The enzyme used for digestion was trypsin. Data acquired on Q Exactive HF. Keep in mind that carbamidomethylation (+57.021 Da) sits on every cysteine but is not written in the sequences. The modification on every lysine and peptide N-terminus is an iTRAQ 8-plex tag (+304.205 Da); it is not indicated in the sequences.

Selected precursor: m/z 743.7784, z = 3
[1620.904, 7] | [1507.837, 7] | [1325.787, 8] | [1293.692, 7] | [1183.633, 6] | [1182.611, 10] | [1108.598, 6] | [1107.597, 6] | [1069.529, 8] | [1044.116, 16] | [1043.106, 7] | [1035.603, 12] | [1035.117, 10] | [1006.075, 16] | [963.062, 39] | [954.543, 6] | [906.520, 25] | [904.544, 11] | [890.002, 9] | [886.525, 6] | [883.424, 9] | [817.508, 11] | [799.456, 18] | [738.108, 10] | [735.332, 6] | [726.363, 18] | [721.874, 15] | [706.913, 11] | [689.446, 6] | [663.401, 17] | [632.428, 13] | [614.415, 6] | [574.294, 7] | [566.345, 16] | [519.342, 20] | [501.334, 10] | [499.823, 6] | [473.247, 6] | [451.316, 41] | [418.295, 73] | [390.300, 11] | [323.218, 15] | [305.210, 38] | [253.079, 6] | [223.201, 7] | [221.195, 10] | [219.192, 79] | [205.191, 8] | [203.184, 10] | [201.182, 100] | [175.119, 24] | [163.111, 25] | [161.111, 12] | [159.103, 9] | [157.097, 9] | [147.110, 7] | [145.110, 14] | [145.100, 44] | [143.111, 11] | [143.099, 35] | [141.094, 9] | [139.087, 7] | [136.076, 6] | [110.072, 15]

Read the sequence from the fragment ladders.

Neutral mass 2228.313 Da (precursor m/z 743.7784, 3+).

y ions: C-terminus first, starting mass water plus a proton (19.018):
y1 451.316: +432.298 = K(+304.21)
y2 566.345: +115.029 = D
y ion 1325.787: +759.442 = an unassigned stretch
The whole peptide (MH+) lies 903.53 above the last y ion, matching an unassigned stretch

b ladder from the N-terminus, baseline proton = 1.007:
b1 418.295: +417.288 = L/I with the terminal +304.21
b2 519.342: +101.047 = T
b3 632.428: +113.086 = L/I
b4 689.446: +57.018 = G
b5 817.508: +128.062 = Q
b6 904.544: +87.036 = S

These steps get as far as LTLGQS{759.442}DK, leaving the gaps open. I and L are not distinguished.

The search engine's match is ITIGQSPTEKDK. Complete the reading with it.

759.442: PTEK[+304.2054], 759.443 by calculation
Total: 2228.314 Da calculated, 2228.313 Da from the precursor.

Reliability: almost certain, 99%
Fragment annotation:
- 451.316: y1 +K
- 566.345: y2 +D
- 499.823: y3++ +K
- 1325.787: y6 +PTE
- 663.401: y6++
- 706.913: y7++ +S
- 799.456: y9++ +GQ
- 906.520: y11++ +TI
- 418.295: b1 +I
- 519.342: b2 +T
- 632.428: b3 +I
- 689.446: b4 +G
- 817.508: b5 +Q
- 904.544: b6 +S
- 890.002: b11++
- 501.334: b2-H2O
- 614.415: b3-H2O
- 886.525: b6-H2O
- 390.300: a1
- 738.108: prec-NH3+++
- 305.210: cleaved tag